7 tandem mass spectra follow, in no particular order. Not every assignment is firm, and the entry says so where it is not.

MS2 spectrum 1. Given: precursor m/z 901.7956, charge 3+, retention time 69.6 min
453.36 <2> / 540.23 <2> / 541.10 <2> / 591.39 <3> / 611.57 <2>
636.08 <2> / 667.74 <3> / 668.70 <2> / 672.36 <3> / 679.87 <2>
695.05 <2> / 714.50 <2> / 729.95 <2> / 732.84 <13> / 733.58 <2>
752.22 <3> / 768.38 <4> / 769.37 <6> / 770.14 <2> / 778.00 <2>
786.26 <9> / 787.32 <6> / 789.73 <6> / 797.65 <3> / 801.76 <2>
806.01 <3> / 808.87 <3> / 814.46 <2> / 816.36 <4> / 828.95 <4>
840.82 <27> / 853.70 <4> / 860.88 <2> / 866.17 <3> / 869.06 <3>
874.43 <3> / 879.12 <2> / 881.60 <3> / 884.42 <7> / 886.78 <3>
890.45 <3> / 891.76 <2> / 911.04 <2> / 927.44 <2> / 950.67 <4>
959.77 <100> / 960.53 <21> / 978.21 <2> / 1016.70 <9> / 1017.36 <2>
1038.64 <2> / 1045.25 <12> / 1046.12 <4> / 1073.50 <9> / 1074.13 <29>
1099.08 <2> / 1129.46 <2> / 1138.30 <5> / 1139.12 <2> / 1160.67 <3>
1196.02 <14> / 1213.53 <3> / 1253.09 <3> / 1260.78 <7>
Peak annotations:
- 540.23: b5-H2O
- 672.36: b7
- 732.84: b14-H2O(2+) or y9(2+)
- 768.38: b8-H2O
- 769.37: b8-NH3
- 786.26: b8
- 787.32: b8 M+1
- 840.82: y19(3+)
- 853.70: y11(2+)
- 959.77: y13(2+)
- 1016.70: y14(2+) or y5-NH3
- 1045.25: y15(2+)
- 1073.50: y16(2+)
- 1138.30: y17(2+)
- 1196.02: y18(2+)
Possible sequences: {"AIEDEGGNPDEIEITSEGNK[TMT6plex]K[TMT6plex]": "99%"}

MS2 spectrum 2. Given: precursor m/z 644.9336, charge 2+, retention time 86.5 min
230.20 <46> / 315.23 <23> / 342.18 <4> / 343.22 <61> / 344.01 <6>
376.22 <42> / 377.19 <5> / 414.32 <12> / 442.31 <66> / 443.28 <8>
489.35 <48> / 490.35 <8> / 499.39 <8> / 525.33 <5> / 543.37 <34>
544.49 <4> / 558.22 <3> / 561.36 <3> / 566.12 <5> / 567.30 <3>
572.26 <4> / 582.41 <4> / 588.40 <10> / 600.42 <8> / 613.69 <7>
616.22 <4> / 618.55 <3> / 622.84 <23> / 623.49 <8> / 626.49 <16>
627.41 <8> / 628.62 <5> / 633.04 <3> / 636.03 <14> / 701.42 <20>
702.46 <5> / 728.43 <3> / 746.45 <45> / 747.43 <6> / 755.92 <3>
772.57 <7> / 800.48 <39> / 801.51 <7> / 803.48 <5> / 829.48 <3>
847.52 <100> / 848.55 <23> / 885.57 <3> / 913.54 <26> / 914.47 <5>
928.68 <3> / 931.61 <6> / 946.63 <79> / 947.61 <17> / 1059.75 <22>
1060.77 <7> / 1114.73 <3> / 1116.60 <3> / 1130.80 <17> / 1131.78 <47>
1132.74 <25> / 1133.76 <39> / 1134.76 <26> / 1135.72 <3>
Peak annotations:
- 342.18: b3
- 376.22: y1
- 377.19: y1 M+1
- 489.35: y2
- 490.35: y2 M+1
- 588.40: y6(2+)
- 636.03: parent-H2O(2+)
- 800.48: b5
- 801.51: b5 M+1
- 829.48: y3-NH3
- 885.57: a6
- 913.54: b6
- 914.47: b6 M+1
- 947.61: y4
Possible sequences: {"LDLTK[TMT6plex]LK[TMT6plex]": "85%", "[TMT6plex]-LVTTGVLK[TMT6plex]": "10%"}

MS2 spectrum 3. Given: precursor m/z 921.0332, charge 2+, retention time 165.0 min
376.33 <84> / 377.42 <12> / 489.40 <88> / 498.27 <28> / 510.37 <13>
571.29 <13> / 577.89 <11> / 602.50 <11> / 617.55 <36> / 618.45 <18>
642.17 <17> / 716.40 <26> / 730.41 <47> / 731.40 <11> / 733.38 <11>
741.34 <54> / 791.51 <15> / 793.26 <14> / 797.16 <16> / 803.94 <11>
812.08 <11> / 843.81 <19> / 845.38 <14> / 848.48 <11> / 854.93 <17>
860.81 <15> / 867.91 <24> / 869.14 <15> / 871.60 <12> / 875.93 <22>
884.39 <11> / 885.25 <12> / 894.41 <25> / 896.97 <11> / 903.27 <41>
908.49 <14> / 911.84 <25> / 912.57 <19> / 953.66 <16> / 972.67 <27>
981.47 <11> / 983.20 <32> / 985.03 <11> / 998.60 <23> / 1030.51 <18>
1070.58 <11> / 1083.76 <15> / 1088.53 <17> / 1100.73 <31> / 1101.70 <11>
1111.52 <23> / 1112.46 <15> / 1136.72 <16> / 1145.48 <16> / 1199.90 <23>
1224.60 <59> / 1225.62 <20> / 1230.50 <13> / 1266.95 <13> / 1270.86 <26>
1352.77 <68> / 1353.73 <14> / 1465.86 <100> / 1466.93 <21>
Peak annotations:
- 376.33: y1
- 377.42: y1 M+1
- 489.40: y2
- 571.29: b5
- 617.55: y3
- 618.45: y3 M+1
- 642.17: b6
- 730.41: y4
- 731.40: y4 M+1
- 741.34: b7
- 843.81: y5
- 972.67: y6
- 981.47: b9-NH3
- 998.60: b9
- 1100.73: y7
- 1101.70: y7 M+1
- 1111.52: b10
- 1112.46: b10 M+1
- 1199.90: y8
- 1224.60: b11
- 1225.62: b11 M+1
- 1270.86: y9
- 1352.77: b12
- 1353.73: b12 M+1
- 1465.86: b13
- 1466.93: b13 M+1
Possible sequences: {"DQVDIAVQELLQLK[TMT6plex]": "99%"}

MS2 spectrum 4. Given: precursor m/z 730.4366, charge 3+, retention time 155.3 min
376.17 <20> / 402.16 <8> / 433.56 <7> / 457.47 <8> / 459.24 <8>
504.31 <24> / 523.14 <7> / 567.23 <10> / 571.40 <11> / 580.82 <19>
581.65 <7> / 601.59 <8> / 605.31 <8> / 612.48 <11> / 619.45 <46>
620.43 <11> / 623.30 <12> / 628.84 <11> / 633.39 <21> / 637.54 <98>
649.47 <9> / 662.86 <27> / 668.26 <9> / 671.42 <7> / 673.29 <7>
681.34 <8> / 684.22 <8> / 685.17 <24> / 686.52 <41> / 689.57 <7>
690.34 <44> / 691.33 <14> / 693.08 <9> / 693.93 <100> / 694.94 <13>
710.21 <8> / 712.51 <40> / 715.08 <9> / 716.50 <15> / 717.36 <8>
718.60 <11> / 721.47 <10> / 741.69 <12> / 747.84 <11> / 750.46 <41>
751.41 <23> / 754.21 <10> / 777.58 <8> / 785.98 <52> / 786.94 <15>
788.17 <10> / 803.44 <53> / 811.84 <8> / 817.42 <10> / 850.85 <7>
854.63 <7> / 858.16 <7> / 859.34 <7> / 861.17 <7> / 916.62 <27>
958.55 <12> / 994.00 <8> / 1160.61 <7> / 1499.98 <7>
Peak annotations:
- 376.17: y1
- 402.16: y5(2+)
- 459.24: y6(2+)
- 504.31: y2
- 580.82: b8(2+)
- 619.45: y3
- 620.43: y3 M+1
- 637.54: b9(2+)
- 673.29: y4-NH3
- 685.17: b10-H2O(2+)
- 686.52: y10(2+)
- 690.34: y4
- 691.33: y4 M+1
- 693.93: b10(2+)
- 716.50: b4
- 717.36: b4 M+1
- 741.69: b11-H2O(2+)
- 750.46: b11(2+)
- 785.98: b12(2+)
- 803.44: y5
- 817.42: b5
- 916.62: y6
- 1160.61: b8
- 1499.98: b11
Possible sequences: {"[TMT6plex]-IFLLTNNN[Deamidated]LLLADQK[TMT6plex]": "55%", "[TMT6plex]-IFLLTNN[Deamidated]NLLLADQK[TMT6plex]": "20%", "[TMT6plex]-IFLLTN[Deamidated]NNLLLADQK[TMT6plex]": "20%"}

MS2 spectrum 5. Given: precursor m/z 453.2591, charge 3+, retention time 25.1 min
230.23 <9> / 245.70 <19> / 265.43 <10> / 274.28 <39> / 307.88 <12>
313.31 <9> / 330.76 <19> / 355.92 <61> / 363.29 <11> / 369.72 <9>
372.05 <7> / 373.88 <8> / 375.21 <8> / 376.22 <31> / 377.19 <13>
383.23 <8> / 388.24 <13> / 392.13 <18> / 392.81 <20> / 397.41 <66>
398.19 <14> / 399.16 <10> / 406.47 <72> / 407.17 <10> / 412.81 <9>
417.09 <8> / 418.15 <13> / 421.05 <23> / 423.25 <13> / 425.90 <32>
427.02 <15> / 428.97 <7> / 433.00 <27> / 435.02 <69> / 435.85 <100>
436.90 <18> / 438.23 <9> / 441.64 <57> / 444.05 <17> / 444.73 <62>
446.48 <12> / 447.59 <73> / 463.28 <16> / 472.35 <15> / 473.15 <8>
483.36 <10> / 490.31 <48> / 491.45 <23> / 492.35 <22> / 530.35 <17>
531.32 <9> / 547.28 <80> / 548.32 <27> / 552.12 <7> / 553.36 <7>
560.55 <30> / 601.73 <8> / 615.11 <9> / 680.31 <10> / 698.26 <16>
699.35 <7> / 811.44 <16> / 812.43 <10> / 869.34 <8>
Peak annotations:
- 274.28: y3(2+)
- 376.22: y1
- 397.41: b8-H2O(2+)
- 406.47: b8(2+)
- 407.17: b4-H2O
- 425.90: b9-H2O(2+)
- 435.02: b9(2+)
- 447.59: parent-H2O(3+)
- 472.35: y2-H2O
- 490.31: y2
- 547.28: y3
- 548.32: y3 M+1
- 698.26: b7
- 699.35: b7 M+1
- 811.44: b8
- 812.43: b8 M+1
Possible sequences: {"SLHSATTIGNK[TMT6plex]": "45%", "something else": "55%"}

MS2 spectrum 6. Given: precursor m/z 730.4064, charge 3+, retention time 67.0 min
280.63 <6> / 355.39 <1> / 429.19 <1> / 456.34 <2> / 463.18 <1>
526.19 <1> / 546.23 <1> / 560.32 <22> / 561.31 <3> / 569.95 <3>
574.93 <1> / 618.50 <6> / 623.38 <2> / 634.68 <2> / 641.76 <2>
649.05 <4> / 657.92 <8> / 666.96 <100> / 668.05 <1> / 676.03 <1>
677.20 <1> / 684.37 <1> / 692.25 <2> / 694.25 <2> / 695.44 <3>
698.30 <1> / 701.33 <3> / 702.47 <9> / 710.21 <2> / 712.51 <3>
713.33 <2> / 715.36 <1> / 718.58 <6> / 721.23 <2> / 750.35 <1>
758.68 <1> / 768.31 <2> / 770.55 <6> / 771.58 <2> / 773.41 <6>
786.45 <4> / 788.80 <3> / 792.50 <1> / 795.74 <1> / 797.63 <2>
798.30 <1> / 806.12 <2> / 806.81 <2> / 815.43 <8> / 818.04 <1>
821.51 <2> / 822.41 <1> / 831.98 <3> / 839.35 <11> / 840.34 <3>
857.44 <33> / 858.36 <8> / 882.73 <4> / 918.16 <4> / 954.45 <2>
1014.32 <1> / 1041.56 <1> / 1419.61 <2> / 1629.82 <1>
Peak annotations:
- 280.63: y3(2+)
- 560.32: y3
- 561.31: y3 M+1
- 569.95: y9(2+)
- 618.50: y10(2+)
- 666.96: b15(2+) or y11(2+)
- 701.33: b16-H2O(2+)
- 702.47: y12(2+)
- 770.55: y5
- 771.58: y5 M+1
- 786.45: b9
- 788.80: y14(2+)
- 815.43: b18(2+)
- 831.98: y15(2+)
- 839.35: b10-H2O
- 840.34: b10-H2O M+1
- 857.44: b10 or y6
- 882.73: y16(2+)
- 918.16: y17(2+)
- 954.45: b11
- 1629.82: b18
Possible sequences: {"SPAVATSTAAPPPPSSPLPSK[TMT6plex]": "99%"}

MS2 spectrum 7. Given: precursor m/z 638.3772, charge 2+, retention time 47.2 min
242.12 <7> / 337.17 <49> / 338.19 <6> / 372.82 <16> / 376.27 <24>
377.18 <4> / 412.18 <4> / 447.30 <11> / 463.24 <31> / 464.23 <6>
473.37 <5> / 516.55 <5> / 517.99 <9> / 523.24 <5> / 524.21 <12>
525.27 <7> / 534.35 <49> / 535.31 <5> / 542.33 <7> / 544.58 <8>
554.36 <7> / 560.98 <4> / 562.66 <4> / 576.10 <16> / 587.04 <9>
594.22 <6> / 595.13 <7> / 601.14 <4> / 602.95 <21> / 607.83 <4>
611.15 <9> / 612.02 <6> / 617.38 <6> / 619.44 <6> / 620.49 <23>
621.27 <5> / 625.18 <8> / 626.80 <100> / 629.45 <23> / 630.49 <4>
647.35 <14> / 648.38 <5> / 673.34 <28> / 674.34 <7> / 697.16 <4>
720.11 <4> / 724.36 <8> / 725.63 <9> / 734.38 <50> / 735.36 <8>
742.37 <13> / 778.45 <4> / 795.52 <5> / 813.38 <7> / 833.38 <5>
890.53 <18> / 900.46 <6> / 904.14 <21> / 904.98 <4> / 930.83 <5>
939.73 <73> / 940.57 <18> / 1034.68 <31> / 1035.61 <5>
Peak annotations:
- 242.12: b2
- 376.27: y1
- 377.18: y1 M+1
- 463.24: y2
- 464.23: y2 M+1
- 517.99: y9(2+)
- 524.21: b6-H2O
- 534.35: y3
- 535.31: y3 M+1
- 542.33: b6
- 611.15: b7-H2O
- 647.35: y4
- 648.38: y4 M+1
- 724.36: b8-H2O
- 734.38: y5
- 735.36: y5 M+1
- 742.37: b8
- 795.52: b9-H2O
- 813.38: b9
- 833.38: y6
- 890.53: y7
- 900.46: b10
- 1034.68: y9
- 1035.61: y9 M+1
Possible sequences: {"LQGSGVSLASK[TMT6plex]": "99%"}

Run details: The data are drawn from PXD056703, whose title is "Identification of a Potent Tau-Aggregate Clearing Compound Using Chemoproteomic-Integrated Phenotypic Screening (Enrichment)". Species: Homo sapiens. Sample conditions: strain: SH-SY5Y; material: cell lysate; extract: streptavidin enrichment of probe-labelled proteins. Cleaved with trypsin. The measurements used Orbitrap Fusion Lumos as the mass spectrometer and CID for fragmentation. Low-resolution MS/MS; allow 0.5 m/z on fragment masses.